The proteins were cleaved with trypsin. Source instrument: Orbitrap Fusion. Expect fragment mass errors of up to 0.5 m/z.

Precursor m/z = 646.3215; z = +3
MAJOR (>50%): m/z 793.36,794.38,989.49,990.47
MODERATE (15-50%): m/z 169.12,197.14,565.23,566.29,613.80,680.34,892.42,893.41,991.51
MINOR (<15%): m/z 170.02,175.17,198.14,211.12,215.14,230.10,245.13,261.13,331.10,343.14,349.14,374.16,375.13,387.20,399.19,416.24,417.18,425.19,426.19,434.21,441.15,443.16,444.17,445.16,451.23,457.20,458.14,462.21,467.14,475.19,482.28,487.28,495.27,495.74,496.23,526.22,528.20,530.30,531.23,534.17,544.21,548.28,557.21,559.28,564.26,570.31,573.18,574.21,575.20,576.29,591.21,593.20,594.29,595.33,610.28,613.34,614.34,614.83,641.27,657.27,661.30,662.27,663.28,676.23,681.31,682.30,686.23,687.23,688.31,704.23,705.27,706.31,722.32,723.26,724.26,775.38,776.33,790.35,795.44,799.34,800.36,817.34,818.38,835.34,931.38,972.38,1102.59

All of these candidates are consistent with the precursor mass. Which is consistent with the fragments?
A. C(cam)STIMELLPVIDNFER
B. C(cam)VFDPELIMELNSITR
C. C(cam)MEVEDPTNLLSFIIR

C(cam)STIMELLPVIDNFER, candidate A. Matches (b and y ions) = 14 for A, 4 for B and 3 for C.

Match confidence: 0.99
Peak identities: 989.49 is y_8, 990.47 is y_8 13C, 793.36 is y_6, 565.23 is y_4, 680.34 is y_5, 892.42 is y_7, 566.29 is y_4 13C, 175.17 is y_1, 704.23 is b_6-H2O, 681.31 is y_5 13C, 722.32 is b_6, 444.17 is b_4-H2O, 331.10 is b_3-H2O, 462.21 is b_4, 349.14 is b_3, 818.38 is b_7-NH3, 548.28 is y_4-NH3, 495.27 is y_8(2+), 723.26 is b_6 13C, 575.20 is b_5-H2O, 776.33 is y_6-NH3, 451.23 is y_3, 593.20 is b_5, 663.28 is y_5-NH3, 230.10 is b_2-H2O, 775.38 is y_6-H2O, 1102.59 is y_9, 835.34 is b_7